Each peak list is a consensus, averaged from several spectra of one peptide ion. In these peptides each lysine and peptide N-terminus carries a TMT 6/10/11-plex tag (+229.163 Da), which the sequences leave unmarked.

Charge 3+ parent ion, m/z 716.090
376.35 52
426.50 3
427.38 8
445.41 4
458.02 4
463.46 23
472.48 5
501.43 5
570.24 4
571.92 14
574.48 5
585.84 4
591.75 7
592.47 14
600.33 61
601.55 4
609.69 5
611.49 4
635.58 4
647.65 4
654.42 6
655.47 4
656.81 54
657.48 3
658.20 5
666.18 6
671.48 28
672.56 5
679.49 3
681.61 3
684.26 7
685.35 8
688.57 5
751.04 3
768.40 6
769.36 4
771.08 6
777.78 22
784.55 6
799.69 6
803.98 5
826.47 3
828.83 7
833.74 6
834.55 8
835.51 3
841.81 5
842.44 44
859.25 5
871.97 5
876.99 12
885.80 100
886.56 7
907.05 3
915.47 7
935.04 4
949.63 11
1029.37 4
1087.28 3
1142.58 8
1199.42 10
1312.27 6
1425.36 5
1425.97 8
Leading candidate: SAIGILMNLGLIEESK
Match probability: 99%
Modified residues: only the fixed ones; Molecular formula: C90[13C]8H170N20[15N]2O28S; Monoisotopic mass: 2145.2485 Da; Share of listed intensity explained: 67%; Bonds covered: 10 of 15; Source protein: Methylenetetrahydrofolate reductase (NADH) 1 (Q9SE94); Taxon: Zea mays; Order taken from the database: S1-I3, G4-I5, M7-L9
What each peak is:
mz,ion
885.80,b15^2
600.33,b10^2
656.81,b11^2
376.35,y1
842.44,b14^2
671.48,b5
463.46,y2
777.78,b13^2
571.92,b9^2
592.47,y3
876.99,b15-H2O^2
1425.97,b12
834.55,y5
784.55,b6
501.43,b3
574.48,y3-H2O
672.56,b5 13C
445.41,y2-H2O
835.51,y5 13C

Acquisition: Sample origin: Zea mays. The experiment used CID for fragmentation. Fragment m/z values are accurate only to about 0.5.